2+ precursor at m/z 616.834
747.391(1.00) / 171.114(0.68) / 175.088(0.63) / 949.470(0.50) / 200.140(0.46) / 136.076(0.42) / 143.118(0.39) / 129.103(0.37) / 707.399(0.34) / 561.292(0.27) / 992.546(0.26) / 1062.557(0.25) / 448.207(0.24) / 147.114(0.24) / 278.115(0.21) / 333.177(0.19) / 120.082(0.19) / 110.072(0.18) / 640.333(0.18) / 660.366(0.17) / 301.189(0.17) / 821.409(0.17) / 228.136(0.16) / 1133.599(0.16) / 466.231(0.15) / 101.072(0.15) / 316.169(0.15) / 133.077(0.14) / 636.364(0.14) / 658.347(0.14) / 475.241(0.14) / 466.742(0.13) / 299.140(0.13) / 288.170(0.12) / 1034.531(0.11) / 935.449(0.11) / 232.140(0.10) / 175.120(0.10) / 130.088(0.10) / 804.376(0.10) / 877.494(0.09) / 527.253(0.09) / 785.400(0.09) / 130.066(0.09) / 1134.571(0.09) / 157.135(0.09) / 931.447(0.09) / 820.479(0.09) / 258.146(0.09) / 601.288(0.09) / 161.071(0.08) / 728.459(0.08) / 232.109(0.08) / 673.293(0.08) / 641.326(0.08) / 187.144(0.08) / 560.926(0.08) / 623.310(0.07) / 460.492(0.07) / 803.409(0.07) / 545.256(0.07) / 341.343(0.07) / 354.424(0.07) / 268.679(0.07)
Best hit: VALW[Oxidation]SVLDADK 0.90
PTMs: oxidation on W4
Theoretical neutral mass: 1231.6449 Da
Explained intensity: 42%
Cleavages seen: 9 of 10
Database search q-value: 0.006
Protein match: D-lactate dehydrogenase [cytochrome] 1, mitochondrial (DLD1, P32891)
Organism: Saccharomyces cerevisiae
Observed mass: 1231.653 Da
Residues whose order the peaks leave open: A9-D10
Interpreted peaks: y1-H2O at 129.103, y1-NH3 at 130.088, a2 at 143.118, y1 at 147.114, b2 at 171.114, y3 at 333.177, y4 at 448.207, y8-H2O^2 at 466.231, y8^2 at 475.241, y5 at 561.292, y6 at 660.366, y7 at 747.391, y8-H2O at 931.447, y8 at 949.470, y9 at 1062.557, y10 at 1133.599

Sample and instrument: The sample was prepared from Saccharomyces cerevisiae. Sample details: material: mitochondria; genotype: fmp40 deletion; method: Orbitrap Exploris 480, DDA positive mode. Digestion: trypsin. Which fragmentation method? HCD.